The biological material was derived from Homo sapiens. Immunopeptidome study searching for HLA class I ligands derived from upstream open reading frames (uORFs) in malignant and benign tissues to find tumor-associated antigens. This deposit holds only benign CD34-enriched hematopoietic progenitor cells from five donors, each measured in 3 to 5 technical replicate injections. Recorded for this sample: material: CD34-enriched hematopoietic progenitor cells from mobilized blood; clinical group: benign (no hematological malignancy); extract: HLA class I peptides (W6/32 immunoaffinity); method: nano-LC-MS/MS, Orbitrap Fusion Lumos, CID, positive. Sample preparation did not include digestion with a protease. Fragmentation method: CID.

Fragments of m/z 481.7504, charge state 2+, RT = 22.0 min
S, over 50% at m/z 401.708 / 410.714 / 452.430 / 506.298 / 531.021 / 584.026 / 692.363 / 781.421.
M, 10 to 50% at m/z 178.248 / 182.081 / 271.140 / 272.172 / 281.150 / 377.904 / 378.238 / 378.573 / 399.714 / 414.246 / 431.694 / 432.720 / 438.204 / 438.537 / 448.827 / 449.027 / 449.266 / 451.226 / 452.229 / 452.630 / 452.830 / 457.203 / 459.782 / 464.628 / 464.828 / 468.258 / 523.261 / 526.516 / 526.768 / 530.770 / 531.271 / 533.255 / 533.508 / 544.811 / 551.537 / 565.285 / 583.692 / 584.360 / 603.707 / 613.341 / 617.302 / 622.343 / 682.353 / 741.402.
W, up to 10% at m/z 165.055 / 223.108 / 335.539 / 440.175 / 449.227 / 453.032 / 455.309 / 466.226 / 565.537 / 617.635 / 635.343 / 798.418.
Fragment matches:
182.08	y1 +Y
281.15	y2 +V
506.30	y4 +PK
635.34	y5 +E
692.36	y6 +G
410.71	y7^2 +Q
271.14	b3 +AAQ
457.20	b5 +GE
682.35	b7 +PK
781.42	b8 +V
401.71	y7-H2O^2
440.18	b5-NH3
Interpretation: AAQGEPKVY - 0.99
Modifications: none; Molecular formula: C43H67N11O14; Calculated monoisotopic mass: 961.4869 Da; Error: -0.7 ppm; Bond coverage: 6 of 8; Stretches of unproven order: P6-K7